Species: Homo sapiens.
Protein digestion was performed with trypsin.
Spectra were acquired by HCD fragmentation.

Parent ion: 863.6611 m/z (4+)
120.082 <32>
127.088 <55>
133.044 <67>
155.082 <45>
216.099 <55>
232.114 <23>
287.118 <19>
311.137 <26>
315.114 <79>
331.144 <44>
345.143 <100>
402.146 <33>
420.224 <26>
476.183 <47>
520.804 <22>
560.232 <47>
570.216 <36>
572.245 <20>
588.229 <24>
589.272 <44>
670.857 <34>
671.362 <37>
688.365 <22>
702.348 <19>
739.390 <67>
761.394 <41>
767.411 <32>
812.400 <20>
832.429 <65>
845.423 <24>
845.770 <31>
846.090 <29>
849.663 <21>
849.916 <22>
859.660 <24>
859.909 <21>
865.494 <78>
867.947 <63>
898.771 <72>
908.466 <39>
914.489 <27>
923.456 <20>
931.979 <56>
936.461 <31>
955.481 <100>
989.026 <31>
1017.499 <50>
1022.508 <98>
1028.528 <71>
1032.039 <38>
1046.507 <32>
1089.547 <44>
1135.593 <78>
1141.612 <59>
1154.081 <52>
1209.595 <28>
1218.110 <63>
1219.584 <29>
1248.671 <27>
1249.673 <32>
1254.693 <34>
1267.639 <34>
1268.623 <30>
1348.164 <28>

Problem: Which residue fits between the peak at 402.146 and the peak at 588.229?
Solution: The separation is 186.083, consistent with tryptophan (W) at residue mass 186.079.

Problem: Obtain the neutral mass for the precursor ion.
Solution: By the relation M = (m/z − 1.00728) × 4, M is 3450.615 Da.

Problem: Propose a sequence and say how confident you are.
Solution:
1. GPC[+57.0215]SWGLC[+57.0215]VQEDSLQAWHNGEAQRLPGVSGR	99%

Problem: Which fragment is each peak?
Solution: y(10)++ at 520.804, y(13)++ at 670.857, y(14)++ at 739.390, y(15)++ at 832.429, y(16)++ at 867.947, y(17)++ at 931.979, y(19)++ at 1032.039, y(19)+++ at 688.365, y(20)++ at 1089.547, y(21)++ at 1154.081, y(22)++ at 1218.110, y(22)+++ at 812.400, y(23)++ at 1267.639, y(23)+++ at 845.423, y(24)+++ at 898.771, y(25)+++ at 936.461, y(26)+++ at 955.481, y(27)+++ at 1017.499, y(28)+++ at 1046.507, b(2) at 155.082, b(3) at 315.114, b(4) at 402.146, b(5) at 588.229, y(17)-NH3++ at 923.456, y(22)-NH3++ at 1209.595, b(5)-H2O at 570.216, a(2) at 127.088, a(3) at 287.118, a(5) at 560.232, internal SWG at 331.144, C(cam) immonium at 133.044, y(13)++ M+1 at 671.362
Likely also present: TNEMLLNFNNLSSAR [z=2] - b(2) at 216.099, b(3) at 345.143, y(4) at 420.224, b(4) at 476.183, b(5) at 589.272, b(6) at 702.348, y(7) at 761.394, y(8) at 908.466, y(9) at 1022.508, y(10) at 1135.593, y(11) at 1248.671